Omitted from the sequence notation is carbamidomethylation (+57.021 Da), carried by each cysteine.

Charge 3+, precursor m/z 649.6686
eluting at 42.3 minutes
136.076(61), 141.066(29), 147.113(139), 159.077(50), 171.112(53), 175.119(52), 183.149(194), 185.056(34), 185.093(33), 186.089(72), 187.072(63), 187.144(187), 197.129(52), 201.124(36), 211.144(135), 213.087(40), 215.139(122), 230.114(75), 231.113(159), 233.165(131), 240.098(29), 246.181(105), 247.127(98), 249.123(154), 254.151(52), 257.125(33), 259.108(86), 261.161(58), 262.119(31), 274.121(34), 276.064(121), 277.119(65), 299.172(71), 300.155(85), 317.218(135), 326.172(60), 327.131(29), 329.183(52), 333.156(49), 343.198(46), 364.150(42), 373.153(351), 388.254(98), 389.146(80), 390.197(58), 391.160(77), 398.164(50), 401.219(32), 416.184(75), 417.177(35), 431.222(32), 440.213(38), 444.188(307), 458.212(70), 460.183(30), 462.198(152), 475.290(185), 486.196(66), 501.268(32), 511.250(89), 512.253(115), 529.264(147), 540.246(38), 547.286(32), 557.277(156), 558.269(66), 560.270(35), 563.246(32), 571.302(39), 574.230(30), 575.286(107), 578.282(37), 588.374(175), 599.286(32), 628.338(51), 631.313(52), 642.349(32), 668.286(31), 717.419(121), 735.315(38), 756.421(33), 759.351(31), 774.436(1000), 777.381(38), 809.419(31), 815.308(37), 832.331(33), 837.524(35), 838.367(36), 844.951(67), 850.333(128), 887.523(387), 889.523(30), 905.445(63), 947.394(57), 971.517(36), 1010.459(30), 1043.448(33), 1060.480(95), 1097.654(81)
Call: EFNALCDPLIGELSAAVK - near certain
Chemical formula: C86H139N21O28S
Mass error: +1.1 ppm
Matched intensity: 66%
Backbone bonds with an ion: 16 of 17
Organism: Trichuris suis
Neutral mass: 1945.984 Da
Peaks accounted for: {"y8": 774.436, "y9": 887.523, "b3-H2O": 373.153, "b4-H2O": 444.188, "internal PL-CO": 183.149, "y5": 475.290, "y6": 588.374, "b5-H2O": 557.277, "a2": 249.123, "b4": 462.198, "y1": 147.113, "internal PL": 211.144, "y3": 317.218, "b7": 850.333, "y7": 717.419, "internal CD": 276.064, "b5": 575.286, "y2": 246.181, "y4": 388.254, "b9": 1060.480, "b2-H2O": 259.108, "internal IGE": 300.155, "y11": 1097.654, "b3": 391.160, "internal SAA": 230.114, "internal NA": 186.089, "internal NAL": 299.172, "b2": 277.119, "internal GE": 187.072, "internal DPL": 326.172, "b8": 947.394, "internal IG": 171.112, "internal SAAV": 329.183, "internal SA": 159.077, "internal FNA": 333.156, "internal LSAA": 343.198, "internal DP": 213.087, "b6": 735.315, "internal LS": 201.124, "internal LC": 274.121, "y8-H2O": 756.421, "internal DP-CO": 185.093, "b7-H2O": 832.331, "b9-NH3": 1043.448, "a5": 547.286, "internal FN": 262.119, "internal ALCD": 460.183, "internal SA-H2O": 141.066}

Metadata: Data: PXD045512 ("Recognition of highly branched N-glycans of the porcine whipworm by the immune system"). The sample was obtained from Trichuris suis. For digestion, trypsin was used. MS instrument: Q Exactive.